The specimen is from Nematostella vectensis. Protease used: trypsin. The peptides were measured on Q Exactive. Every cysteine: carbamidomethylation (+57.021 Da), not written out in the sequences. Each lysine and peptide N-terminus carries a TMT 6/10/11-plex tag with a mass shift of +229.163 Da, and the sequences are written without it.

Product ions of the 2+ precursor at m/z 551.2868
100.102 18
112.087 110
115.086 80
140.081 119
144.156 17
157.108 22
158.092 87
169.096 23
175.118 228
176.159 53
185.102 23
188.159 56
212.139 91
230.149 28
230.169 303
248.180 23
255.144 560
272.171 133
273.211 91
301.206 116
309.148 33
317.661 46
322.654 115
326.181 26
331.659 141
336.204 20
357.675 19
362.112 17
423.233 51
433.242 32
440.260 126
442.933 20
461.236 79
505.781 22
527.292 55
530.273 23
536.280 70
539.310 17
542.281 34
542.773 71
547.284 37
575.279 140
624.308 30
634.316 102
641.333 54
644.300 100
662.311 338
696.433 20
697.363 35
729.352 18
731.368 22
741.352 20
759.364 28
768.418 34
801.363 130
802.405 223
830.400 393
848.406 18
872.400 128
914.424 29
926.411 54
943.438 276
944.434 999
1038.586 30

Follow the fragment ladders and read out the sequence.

The uncharged mass of the precursor at m/z 551.2868 (2+) is 1100.559 Da.

Series: y; read from: C-terminus; start: water plus a proton (19.018):
y1 175.118: +156.100 = R
y2 272.171: +97.053 = P
y4 440.260: +168.089 = maybe A + P; order not shown
y5 527.292: +87.032 = S
y6 641.333: +114.041 = N
y7 801.363: +160.030 = C(+57.02)
Step from the final y ion to the whole peptide (MH+): 300.20 = A with the terminal +229.16

b ladder (N-terminus first), start = proton (1.007):
b1 301.206: +300.199 = A with the terminal +229.16
b2 461.236: +160.030 = C(+57.02)
b3 575.279: +114.043 = N
b4 662.311: +87.032 = S
b5 759.364: +97.053 = P
b6 830.400: +71.036 = A
Beyond the last b ion, up to the whole peptide (MH+, less water): 253.16 = maybe P + R; order not shown

Sequence matched: ACNSPAPR (theoretical mass 1100.560 Da).

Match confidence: 99%
What each peak is: 255.144: y2-17, 830.400: b6, 662.311: b4, 230.169: tag ion, 175.118: y1, 802.405: a6, 575.279: b3, 272.171: y2, 801.363: y7, 440.260: y4, 301.206: b1, 112.087: imm(R-17), 634.316: a4, 644.300: b4-18, 273.211: a1, 158.092: y1-17, 461.236: b2, 542.773: precursor-17^2, 527.292: y5, 641.333: y6, 423.233: y4-17, 547.284: a3, 542.281: precursor-18^2, 433.242: a2, 624.308: y6-17, 759.364: b5, 326.181: y3-17, 169.096: int PA, 731.368: a5, 157.108: y1-18, 741.352: b5-18, 362.112: int CNS